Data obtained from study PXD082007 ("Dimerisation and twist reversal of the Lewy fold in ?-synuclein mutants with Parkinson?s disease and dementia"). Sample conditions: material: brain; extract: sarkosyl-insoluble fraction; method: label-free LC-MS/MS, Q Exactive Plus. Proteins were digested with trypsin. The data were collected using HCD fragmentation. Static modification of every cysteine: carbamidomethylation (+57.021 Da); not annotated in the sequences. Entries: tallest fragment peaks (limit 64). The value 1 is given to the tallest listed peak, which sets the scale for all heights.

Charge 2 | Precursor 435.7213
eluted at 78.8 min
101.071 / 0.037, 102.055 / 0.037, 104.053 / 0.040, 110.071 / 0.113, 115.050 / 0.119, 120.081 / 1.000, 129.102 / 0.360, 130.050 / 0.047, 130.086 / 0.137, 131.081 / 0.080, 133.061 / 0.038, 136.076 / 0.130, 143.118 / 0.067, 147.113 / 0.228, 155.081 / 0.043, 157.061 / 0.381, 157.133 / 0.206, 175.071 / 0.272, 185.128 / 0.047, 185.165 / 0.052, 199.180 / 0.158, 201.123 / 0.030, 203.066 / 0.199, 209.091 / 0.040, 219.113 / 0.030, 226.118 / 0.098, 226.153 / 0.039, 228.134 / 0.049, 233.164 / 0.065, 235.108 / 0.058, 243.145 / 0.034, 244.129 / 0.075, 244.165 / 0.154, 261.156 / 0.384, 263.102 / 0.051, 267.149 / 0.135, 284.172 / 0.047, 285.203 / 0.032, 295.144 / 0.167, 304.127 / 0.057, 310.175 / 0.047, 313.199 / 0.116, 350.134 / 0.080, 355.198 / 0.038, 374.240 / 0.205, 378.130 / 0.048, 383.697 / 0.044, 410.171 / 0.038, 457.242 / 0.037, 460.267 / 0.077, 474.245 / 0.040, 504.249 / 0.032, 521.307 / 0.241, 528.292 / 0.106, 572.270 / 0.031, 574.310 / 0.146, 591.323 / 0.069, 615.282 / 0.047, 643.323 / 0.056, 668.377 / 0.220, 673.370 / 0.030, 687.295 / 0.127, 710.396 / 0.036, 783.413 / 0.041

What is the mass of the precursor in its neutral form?
869.428 Da = 2 × (m/z − 1.00728).

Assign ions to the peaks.
147.113 (y1 +K) | 261.156 (y2 +N) | 374.240 (y3 +I) | 521.307 (y4 +F) | 668.377 (y5 +F) | 203.066 (b2 +SD) | 350.134 (b3 +F) | 129.102 (y1-H2O) | 130.086 (y1-NH3) | 243.145 (y2-H2O) | 244.129 (y2-NH3) | 175.071 (a2) | 228.134 (internal-IN) | 235.108 (internal-DF-CO) | 263.102 (internal-DF) | 267.149 (internal-FF-CO) | 295.144 (internal-FF) | 410.171 (internal-DFF) | 120.081 (immonium F)

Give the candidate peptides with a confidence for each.
SDFFINK
Match confidence: 99%

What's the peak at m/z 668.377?
Assignment for m/z 668.377: y5, i.e. the last 5 residues (FFINK), charge 1+.

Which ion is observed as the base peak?
Peak at m/z 120.081, assigned immonium F: the immonium ion of phenylalanine.

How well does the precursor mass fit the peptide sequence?
The deviation from the calculated m/z of 435.7214 is -0.3 ppm.

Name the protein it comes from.
Probable E3 ubiquitin-protein ligase HERC4 (HERC4, Q5GLZ8), residues 28 to 34.